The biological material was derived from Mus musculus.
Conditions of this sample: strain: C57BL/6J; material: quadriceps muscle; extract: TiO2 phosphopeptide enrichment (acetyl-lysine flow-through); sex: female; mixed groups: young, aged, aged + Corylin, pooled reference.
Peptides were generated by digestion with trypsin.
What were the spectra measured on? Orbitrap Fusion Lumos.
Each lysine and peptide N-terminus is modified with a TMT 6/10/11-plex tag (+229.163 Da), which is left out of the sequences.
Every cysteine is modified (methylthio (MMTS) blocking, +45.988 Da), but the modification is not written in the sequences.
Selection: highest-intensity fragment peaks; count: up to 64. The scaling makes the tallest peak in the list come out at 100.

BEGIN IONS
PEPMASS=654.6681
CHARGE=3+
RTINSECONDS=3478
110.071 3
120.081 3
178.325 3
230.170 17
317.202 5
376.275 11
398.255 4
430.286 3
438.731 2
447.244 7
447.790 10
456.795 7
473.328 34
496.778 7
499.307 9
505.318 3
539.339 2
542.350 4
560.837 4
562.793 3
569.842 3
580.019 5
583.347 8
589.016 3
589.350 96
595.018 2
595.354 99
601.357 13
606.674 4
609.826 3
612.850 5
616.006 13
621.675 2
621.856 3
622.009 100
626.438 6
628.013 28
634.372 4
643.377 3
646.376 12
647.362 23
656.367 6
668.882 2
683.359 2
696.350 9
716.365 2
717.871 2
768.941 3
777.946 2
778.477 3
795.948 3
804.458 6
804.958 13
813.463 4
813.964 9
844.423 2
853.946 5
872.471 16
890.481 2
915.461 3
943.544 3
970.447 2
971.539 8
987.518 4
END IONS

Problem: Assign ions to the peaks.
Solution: 376.275 y1 +K, 473.328 y2 +P, 447.244 y5^2+ +PRS(+79.97), 496.778 y6^2+ +V, 609.826 y8^2+ +PE, 683.359 y9^2+ +F, 317.202 b1 +S, 430.286 b2 +I, 970.447 b6, 542.350 y3-98, 398.255 y5-98^2+, 438.731 y5-17^2+, 447.790 y6-98^2+, 560.837 y8-98^2+, 634.372 y9-98^2+, 717.871 y10-98^2+, 499.307 b3-98, 646.376 b4-98, 872.471 b6-98, 971.539 b7-98, 612.850 b9-98^2+, 696.350 b10-98^2+, 622.009 precursor-98^3+, 120.081 imm F, 230.170 intact tag

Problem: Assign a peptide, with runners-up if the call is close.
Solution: SIS(+79.97)FPEVPRS(+79.97)PK
ID confidence: very high, 99%

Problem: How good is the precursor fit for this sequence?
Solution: Using the theoretical m/z of 654.6683, one obtains an error of -0.3 ppm.

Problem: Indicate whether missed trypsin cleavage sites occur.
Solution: 1, on the C-terminal side of R9.

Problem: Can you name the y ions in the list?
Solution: y1, y2, y5, y6, y8 and y9.

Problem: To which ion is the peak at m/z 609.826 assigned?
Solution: Peak m/z 609.826 -> y8^2+: the last 8 residues (PEVPRSPK), charge 2+.